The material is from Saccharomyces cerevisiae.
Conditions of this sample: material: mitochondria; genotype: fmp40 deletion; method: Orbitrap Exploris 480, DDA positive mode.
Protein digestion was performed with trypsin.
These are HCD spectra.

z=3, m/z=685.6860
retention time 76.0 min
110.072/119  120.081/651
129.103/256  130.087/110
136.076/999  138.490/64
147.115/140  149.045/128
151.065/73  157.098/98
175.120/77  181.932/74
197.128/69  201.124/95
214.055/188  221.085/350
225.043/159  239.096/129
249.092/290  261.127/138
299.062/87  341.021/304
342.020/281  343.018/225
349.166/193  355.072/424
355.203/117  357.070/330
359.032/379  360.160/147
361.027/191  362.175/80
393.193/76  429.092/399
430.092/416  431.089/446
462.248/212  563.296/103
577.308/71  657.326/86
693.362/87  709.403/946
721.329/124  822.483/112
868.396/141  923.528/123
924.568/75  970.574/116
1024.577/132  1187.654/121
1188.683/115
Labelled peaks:
y1 147.115
y6 709.403
y6++ 355.203
y7 822.483
y8 923.528
y9 1024.577
y10 1187.654
b2 249.092
b3 362.175
b6 721.329
b7 868.396
y1-H2O 129.103
y1-NH3 130.087
b6-CH4SO 657.326
LMD internal 360.160
IPNH internal 462.248
PNHLT internal 563.296
imm(H) 110.072
imm(F) 120.081
imm(Y) 136.076
Suggested sequence: TM[Oxidation]LMDLFYTTIPNHLTK - confident
Modified residues: oxidation on M2
Theoretical neutral mass: 2054.0217 Da
Error: +7.0 ppm
Explained intensity: 46%
Cleavages seen: 9 of 16
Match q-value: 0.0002
Source protein: Protein AFG1 (AFG1, P32317)
Observed mass: 2054.036 Da